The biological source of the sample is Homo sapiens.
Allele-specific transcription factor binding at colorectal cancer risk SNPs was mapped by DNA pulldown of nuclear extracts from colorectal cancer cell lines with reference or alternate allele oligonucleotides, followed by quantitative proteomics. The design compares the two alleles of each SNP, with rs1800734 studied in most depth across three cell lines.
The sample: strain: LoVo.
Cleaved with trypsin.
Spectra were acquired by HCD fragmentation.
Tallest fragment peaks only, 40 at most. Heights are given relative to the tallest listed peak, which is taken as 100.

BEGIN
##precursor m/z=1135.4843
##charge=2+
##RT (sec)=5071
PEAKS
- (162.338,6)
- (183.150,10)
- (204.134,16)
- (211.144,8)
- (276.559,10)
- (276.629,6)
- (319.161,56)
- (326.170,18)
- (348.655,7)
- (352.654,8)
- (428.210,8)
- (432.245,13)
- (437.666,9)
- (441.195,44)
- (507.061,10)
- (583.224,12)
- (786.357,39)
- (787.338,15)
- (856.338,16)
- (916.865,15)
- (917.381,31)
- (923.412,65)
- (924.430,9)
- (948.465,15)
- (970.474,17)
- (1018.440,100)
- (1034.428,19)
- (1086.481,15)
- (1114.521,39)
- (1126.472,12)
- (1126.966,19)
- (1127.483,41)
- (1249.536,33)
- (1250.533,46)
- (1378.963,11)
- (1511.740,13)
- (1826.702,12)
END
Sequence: FSPLDDC(+57.02)SVYYHGC(+57.02)HLN(+0.98)GK - 90%
PTMs: carbamidomethylation on C7, carbamidomethylation on C14 and deamidation on N17; Molecular formula: C99H140N26O32S2; Precursor error: -1.2 ppm; Share of listed intensity explained: 60%; Cleavages seen: 8 of 18; Protein match: Zinc finger protein castor homolog 1 (CASZ1, Q86V15); Species: Homo sapiens; Order not fixed by the main ion series: F1-S2, P3-V9, G13-H15, G18-K19
Peak assignments: 204.134 [y2 +GK], 319.161 [y3 +N(+0.98)], 432.245 [y4 +L], 786.357 [y7 +GC(+57.02)H], 923.412 [y8 +H], 1086.481 [y9 +Y], 1249.536 [y10 +Y], 1018.440 [y17++], 1126.472 [parent-H2O++], 1126.966 [parent-NH3++], 183.150 [internal PL-CO], 211.144 [internal PL], 326.170 [internal PLD], 441.195 [internal PLDD], 1250.533 [y10 iso1]